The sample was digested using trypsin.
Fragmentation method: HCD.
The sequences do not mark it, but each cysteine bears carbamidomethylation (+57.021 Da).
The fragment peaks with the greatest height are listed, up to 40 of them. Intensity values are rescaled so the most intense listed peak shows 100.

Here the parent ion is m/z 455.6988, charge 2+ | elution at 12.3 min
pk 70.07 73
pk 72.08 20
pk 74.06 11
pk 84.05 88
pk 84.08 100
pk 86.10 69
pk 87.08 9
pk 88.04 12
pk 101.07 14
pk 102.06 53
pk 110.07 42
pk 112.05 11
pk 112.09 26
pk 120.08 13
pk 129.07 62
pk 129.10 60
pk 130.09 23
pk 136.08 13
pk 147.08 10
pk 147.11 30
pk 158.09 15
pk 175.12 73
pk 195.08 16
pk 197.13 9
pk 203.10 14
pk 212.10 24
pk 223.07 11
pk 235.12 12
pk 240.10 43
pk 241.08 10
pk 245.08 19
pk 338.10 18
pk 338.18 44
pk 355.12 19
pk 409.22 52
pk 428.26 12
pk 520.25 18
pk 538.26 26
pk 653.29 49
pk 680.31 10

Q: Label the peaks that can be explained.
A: y1+ +R = 175.12, y2+ +Y = 338.18, y3+ +A = 409.22, y4+ +E = 538.26, y5+ +D = 653.29, y1-NH3+ = 158.09, y4-H2O+ = 520.25, b2-H2O+ = 240.10, b2-NH3+ = 241.08, b3-H2O+ = 355.12, a1+ = 102.06, immonium E-H2O = 84.05, immonium D = 88.04, immonium Q = 101.07, immonium R-NH3 = 112.09, immonium Y = 136.08

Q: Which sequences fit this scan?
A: EQDEAYR
Est. probability: 0.99

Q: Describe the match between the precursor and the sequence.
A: With a calculated m/z of 455.6987, the error comes to +0.2 ppm.

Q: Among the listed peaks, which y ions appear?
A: y1, y2, y3, y4 and y5.

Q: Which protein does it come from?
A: FAS-associated factor 1 (FAF1, Q9UNN5), residues 510 to 516.